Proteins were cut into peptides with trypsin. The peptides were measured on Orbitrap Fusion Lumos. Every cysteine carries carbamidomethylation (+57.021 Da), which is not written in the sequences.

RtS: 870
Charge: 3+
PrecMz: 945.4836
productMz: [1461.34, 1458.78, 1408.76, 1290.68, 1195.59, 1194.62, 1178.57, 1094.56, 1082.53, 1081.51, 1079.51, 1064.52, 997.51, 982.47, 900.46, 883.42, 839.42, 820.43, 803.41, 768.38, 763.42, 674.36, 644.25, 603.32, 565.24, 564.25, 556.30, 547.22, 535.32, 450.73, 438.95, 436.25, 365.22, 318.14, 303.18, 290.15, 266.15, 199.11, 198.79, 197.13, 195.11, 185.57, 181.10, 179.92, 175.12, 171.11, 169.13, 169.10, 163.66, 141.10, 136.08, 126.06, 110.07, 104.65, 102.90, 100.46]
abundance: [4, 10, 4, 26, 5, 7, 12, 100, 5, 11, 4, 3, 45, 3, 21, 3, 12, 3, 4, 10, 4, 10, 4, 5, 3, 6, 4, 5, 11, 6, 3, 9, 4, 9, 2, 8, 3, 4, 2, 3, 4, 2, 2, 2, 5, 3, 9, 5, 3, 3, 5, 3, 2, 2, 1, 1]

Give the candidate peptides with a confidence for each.
VPPLQPMGPTCPTPAPVPPPEAPSPFR (prob. 99%)

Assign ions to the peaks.
y10 1094.56, y9 997.51, y12 1290.68, y8 900.46, b11 1178.57, b5 535.32, y6 674.36, y14 1458.78, a2 169.13, internal-PPLQ 436.25, y8 2+ 450.73, y5 603.32, internal-PA 169.10, y1 175.12, internal-PAPV 365.22, y7 803.41, internal-PP 195.11, b7 763.42, internal-PT 199.11, b8 820.43, b2 197.13, internal-PA-CO 141.10, internal-PAP 266.15, y8-NH3 883.42, internal-PT-CO 171.11, internal-PT-H2O 181.10

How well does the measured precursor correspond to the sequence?
Using the theoretical m/z of 945.4838, one obtains an error of -0.2 ppm.

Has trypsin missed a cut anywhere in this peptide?
Missed sites: 0.

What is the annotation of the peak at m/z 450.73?
m/z: 450.73 | Ion: y8 2+ | Description: the last 8 residues (PEAPSPFR), charge 2+